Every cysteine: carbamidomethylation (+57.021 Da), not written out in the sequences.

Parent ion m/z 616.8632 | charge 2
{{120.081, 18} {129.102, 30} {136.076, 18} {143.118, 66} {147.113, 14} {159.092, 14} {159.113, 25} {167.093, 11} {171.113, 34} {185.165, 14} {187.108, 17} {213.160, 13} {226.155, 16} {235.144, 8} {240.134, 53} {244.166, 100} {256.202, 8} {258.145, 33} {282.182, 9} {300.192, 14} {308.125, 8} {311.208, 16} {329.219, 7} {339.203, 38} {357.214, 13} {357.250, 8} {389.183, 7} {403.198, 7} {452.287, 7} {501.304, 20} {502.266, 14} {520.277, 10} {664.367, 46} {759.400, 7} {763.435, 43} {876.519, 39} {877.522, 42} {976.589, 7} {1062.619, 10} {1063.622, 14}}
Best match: GLSVLVYGSIPK
Match probability: 99%
PTMs: none
Elemental formula: C58H97N13O16
Theoretical neutral mass: 1231.7176 Da
Error: -4.7 ppm
Intensity explained: 84%
Bond coverage: 9 of 11
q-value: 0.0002
Protein: Citrate transport protein (sea, Q7KSQ0)
Precursor neutral mass: 1231.712 Da
Order not fixed by the main ion series: G1-L2, G8-S9
Peak identities:
{{120.081, 18} [none] {129.102, 30} [y1-H2O] {136.076, 18} [Imm-Y] {143.118, 66} [a2] {147.113, 14} [y1] {159.092, 14} [none] {159.113, 25} [int SV-CO] {167.093, 11} [none] {171.113, 34} [b2] {185.165, 14} [int VL-CO] {187.108, 17} [int SV] {213.160, 13} [int VL] {226.155, 16} [y2-H2O] {235.144, 8} [none] {240.134, 53} [b3-H2O] {244.166, 100} [y2] {256.202, 8} [none] {258.145, 33} [b3] {282.182, 9} [int LSV-H2O] {300.192, 14} [int LSV] {308.125, 8} [int YGS] {311.208, 16} [none] {329.219, 7} [a4] {339.203, 38} [b4-H2O] {357.214, 13} [b4] {357.250, 8} [y3] {389.183, 7} [none] {403.198, 7} [none] {452.287, 7} [b5-H2O] {501.304, 20} [y5] {502.266, 14} [none] {520.277, 10} [none] {664.367, 46} [y6] {759.400, 7} [none] {763.435, 43} [y7] {876.519, 39} [y8] {877.522, 42} [y8 13C] {976.589, 7} [none] {1062.619, 10} [y10] {1063.622, 14} [none]}

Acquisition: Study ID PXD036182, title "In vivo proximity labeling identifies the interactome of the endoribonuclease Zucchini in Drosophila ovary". Sample from Drosophila melanogaster. Ovaries lysed in SDS, acetone precipitated, urea denatured, reduced, alkylated, trypsin digested; biotinylated peptides enriched on streptavidin beads and eluted with acetonitrile/TFA; label-free LC-MS/MS on Orbitrap Eclipse. Conditions of this sample: material: ovary; genotype: transgenic Zucchini-TurboID; treatment: bait: Zucchini-TurboID; extract: streptavidin-enriched biotinylated peptides. The digesting enzyme was trypsin. Mass spectrometer Orbitrap Eclipse, fragmentation HCD.